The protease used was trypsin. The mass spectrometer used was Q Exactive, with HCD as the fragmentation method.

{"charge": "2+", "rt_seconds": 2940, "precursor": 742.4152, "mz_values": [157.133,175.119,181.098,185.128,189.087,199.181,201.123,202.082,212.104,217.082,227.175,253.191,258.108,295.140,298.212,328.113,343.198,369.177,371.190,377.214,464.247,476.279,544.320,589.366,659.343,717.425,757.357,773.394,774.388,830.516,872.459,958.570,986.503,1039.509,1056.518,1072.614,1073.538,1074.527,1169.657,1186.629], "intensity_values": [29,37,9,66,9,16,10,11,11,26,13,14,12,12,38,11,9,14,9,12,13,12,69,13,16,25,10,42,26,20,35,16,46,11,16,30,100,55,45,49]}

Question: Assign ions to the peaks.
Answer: 175.119 = y1+ +R, 544.320 = y5+, 659.343 = y6+ +D, 773.394 = y7+ +N, 872.459 = y8+ +V, 986.503 = y9+ +N, 1073.538 = y10+ +S, 1186.629 = y11+ +L, 185.128 = b2+ +LA, 298.212 = b3+ +I, 1056.518 = y10-NH3+, 157.133 = a2+, 199.181 = internal-IL-CO, 201.123 = internal-LS, 202.082 = internal-SN, 227.175 = internal-IL

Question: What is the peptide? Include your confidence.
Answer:
1) LAILSNVNDANIAR, 99%

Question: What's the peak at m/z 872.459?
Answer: Ion y8+ is the peak at m/z 872.459: the last 8 residues (VNDANIAR), charge 1+.